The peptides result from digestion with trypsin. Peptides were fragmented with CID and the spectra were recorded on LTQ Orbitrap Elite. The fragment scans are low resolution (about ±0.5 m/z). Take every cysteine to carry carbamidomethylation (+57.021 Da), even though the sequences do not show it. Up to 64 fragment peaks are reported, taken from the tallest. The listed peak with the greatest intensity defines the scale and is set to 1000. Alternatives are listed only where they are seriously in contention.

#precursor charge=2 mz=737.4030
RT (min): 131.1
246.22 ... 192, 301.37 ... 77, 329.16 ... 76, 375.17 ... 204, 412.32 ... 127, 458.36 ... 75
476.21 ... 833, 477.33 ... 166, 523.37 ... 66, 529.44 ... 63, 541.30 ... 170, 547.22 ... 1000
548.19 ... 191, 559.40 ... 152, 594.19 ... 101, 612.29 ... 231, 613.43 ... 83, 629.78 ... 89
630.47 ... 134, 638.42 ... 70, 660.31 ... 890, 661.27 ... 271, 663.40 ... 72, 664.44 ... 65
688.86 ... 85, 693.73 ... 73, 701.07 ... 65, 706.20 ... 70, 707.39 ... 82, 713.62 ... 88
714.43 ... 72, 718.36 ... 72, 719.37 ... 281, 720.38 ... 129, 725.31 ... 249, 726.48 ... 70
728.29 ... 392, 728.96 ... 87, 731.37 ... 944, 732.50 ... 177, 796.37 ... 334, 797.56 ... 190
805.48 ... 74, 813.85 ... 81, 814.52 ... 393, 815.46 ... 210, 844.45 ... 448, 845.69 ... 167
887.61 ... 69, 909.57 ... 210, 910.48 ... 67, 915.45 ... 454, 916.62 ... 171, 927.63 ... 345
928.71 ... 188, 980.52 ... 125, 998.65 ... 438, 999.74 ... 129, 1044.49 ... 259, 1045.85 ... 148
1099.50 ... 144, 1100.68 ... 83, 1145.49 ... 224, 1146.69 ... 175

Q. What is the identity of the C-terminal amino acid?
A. The residue is arginine (R).

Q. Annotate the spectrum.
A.
246.22	y2
375.17	y3
476.21	y4
547.22	y5
660.31	y6
731.37	y7
844.45	y8
915.45	y9
1044.49	y10
1145.49	y11
629.78	y12^2
329.16	b4
814.52	b9
927.63	b10
998.65	b11
1099.50	b12
541.30	b6-H2O
612.29	b7-H2O
725.31	b8-H2O
796.37	b9-H2O
909.57	b10-H2O
980.52	b11-H2O
728.29	parent-H2O^2
477.33	y4 13C
548.19	y5 13C
613.43	b7-H2O 13C
661.27	y6 13C
726.48	b8-H2O 13C
732.50	y7 13C
797.56	b9-H2O 13C
815.46	b9 13C
916.62	y9 13C
928.71	b10 13C
999.74	b11 13C
1100.68	b12 13C

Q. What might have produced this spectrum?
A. TGGLTEALALATEAR
Confidence: confident

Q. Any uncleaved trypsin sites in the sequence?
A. None present.